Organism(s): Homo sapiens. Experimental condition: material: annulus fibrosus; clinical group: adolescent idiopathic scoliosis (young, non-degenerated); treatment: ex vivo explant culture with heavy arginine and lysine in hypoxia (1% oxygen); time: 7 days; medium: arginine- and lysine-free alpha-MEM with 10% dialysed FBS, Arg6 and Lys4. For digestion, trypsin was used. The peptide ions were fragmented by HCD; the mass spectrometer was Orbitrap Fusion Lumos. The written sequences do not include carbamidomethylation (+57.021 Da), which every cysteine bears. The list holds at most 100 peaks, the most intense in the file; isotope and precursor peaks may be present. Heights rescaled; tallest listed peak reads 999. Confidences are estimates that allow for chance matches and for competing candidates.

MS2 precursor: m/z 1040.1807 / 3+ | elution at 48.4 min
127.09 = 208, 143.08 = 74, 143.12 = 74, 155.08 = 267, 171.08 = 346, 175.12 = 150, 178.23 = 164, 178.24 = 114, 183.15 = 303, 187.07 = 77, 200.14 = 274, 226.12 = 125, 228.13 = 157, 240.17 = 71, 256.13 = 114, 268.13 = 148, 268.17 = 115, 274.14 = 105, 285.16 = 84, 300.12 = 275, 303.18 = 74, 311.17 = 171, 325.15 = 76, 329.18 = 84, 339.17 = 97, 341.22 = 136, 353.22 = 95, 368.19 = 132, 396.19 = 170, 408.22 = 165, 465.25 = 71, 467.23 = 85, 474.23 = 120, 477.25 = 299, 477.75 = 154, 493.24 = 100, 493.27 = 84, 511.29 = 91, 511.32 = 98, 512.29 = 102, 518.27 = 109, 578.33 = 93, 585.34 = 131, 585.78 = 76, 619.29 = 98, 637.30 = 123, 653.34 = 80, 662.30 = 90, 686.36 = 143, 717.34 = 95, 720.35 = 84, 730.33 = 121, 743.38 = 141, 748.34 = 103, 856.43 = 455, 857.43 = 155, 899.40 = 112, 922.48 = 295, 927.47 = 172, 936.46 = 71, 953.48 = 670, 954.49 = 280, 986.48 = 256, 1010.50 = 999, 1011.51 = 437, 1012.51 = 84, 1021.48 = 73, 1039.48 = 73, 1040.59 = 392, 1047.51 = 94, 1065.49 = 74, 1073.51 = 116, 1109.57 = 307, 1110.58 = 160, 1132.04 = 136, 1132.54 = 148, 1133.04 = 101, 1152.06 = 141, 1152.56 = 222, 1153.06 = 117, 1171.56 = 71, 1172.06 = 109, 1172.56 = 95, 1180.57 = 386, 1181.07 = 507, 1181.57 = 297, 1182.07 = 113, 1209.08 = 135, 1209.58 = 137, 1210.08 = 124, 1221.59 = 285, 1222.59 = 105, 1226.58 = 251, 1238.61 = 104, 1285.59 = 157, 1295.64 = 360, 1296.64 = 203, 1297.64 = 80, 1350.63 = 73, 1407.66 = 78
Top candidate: FTMLLAMWLVCGSEPHPHATIRGSHGGR [very low]
Precursor neutral mass: 3117.520 Da
Ion assignments:
175.12  y1
1221.59  y22(2+)
493.24  b4
922.48  y9-18